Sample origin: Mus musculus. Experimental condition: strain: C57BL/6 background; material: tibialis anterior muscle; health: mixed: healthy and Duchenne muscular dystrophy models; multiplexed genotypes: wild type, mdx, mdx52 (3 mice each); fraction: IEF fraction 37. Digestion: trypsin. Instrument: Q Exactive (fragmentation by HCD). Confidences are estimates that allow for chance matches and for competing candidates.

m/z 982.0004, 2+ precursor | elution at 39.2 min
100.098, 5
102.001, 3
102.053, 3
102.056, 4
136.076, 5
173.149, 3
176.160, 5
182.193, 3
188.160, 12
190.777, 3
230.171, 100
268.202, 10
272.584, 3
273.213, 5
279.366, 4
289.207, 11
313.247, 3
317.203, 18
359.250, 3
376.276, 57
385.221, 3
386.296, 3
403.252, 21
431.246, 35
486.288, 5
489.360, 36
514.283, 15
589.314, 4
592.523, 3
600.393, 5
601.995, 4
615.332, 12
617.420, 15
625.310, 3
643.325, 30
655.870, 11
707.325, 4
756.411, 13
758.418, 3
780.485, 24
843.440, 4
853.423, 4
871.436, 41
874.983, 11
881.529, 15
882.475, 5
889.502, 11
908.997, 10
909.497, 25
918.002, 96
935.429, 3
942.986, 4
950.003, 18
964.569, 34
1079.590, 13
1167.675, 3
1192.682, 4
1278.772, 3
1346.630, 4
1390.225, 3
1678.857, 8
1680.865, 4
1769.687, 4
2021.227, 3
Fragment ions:
230.171: cleaved tag
376.276: y1
871.436: b6-CH4SO
489.360: y2
431.246: b2
964.569: y6-CH4SO
643.325: b4-CH4SO
780.485: y4
403.252: a2
317.203: b1
950.003: p-CH4SO^2
881.529: y5
514.283: b3-CH4SO
617.420: y3
1079.590: y7-CH4SO
756.411: b5-CH4SO
289.207: a1
136.076: immonium Y
600.393: y3-NH3
707.325: b4
102.056: immonium E
1192.682: y8-CH4SO
935.429: b6
359.250: y1-NH3
Putative IDs:
#1 [+229.1629]-SNM[+15.9949]EIDM[+15.9949]TYQLK[+229.1629] [very high]
Chemical formula: C78[13C]8H141N17[15N]2O28S2
Explained intensity: 63%
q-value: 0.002
Measured neutral mass: 1961.986 Da
Stretches of unproven order: M3-E4, I5-D6